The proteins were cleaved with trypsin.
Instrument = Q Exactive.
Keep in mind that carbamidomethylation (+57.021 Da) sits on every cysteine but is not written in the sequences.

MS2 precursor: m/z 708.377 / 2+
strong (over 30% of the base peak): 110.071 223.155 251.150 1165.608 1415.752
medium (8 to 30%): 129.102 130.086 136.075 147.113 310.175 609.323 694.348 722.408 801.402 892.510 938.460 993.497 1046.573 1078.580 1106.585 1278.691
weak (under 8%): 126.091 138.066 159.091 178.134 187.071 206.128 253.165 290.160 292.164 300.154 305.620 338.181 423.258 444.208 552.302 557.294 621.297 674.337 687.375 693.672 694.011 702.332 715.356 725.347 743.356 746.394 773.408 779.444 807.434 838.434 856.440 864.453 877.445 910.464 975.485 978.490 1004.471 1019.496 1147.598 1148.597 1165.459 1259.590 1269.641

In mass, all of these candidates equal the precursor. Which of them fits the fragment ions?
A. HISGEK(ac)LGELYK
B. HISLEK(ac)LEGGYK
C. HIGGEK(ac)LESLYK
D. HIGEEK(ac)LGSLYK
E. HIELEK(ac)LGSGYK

Choice A (HISGEK(ac)LGELYK). Matching b and y ions: 18 for A, 9 for B, 9 for C, 9 for D and 7 for E.

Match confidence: 99%
Assignments:
- y10, 1165.608
- a2, 223.155
- immonium H, 110.071
- b2, 251.150
- precursor, 1415.752
- b9, 993.497
- y9, 1078.580
- y5, 609.323
- b10, 1106.585
- y1, 147.113
- y2, 310.175
- y1-H2O, 129.102
- immonium Y, 136.075
- y11, 1278.691
- b6, 694.348
- y1-NH3, 130.086
- y6, 722.408
- y7, 892.510
- b7, 807.434
- y3, 423.258
- SGEK(ac) internal, 444.208
- EK(ac) internal, 300.154
- y2-H2O, 292.164
- y4, 552.302
- immonium K(ac)-NH3, 126.091
- b3, 338.181
- GE internal, 187.071
- b8, 864.453
- a7, 779.444
- b11, 1269.641
- b9-H2O, 975.485
- y10-H2O, 1147.598